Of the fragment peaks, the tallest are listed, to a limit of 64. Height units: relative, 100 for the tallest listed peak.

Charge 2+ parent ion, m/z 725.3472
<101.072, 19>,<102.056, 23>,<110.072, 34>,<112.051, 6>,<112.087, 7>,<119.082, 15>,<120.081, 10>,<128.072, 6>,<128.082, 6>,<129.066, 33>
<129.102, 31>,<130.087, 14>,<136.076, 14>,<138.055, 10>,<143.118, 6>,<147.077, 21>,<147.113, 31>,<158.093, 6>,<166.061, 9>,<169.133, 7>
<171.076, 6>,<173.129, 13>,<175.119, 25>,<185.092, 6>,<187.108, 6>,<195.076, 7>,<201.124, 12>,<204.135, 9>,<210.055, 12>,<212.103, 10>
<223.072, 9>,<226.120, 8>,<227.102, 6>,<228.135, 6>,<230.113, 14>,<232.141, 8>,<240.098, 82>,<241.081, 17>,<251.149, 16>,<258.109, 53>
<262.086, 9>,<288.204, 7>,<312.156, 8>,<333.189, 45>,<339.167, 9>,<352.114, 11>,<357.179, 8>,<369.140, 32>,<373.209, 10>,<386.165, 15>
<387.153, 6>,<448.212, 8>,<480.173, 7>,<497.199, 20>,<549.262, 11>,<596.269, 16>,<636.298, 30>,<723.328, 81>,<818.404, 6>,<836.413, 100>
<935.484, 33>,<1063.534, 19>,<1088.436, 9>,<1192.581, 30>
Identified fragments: 101.072 imm Q, 102.056 a1, 112.087 imm R-NH3, 158.093 y1-NH3, 173.129 int. LS-CO, 175.119 y1, 201.124 int. LS, 228.135 int. QV, 230.113 a2, 232.141 y2, 240.098 b2-H2O, 241.081 b2-NH3, 258.109 b2, 333.189 y3, 339.167 int. EQV-H2O, 357.179 int. EQV, 369.140 b3-H2O, 386.165 int. QEQ, 387.153 b3, 448.212 y4, 497.199 b4-H2O, 549.262 y5, 596.269 b5-H2O, 636.298 y6, 723.328 y7, 818.404 y8-H2O, 836.413 y8, 935.484 y9, 1063.534 y10, 1192.581 y11
Possible sequences:
#1 EQEQVLSSTDTGR [99%]
PTMs: none
Molecular formula: C57H96N18O26
Theoretical neutral mass: 1448.6743 Da
Mass error: +3.8 ppm
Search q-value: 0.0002
Neutral mass: 1448.680 Da

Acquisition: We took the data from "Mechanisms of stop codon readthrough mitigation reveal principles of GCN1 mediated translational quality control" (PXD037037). Organisms in this study: Caenorhabditis elegans and Homo sapiens. Protein cleavage by trypsin. These are HCD spectra acquired on Q Exactive HF.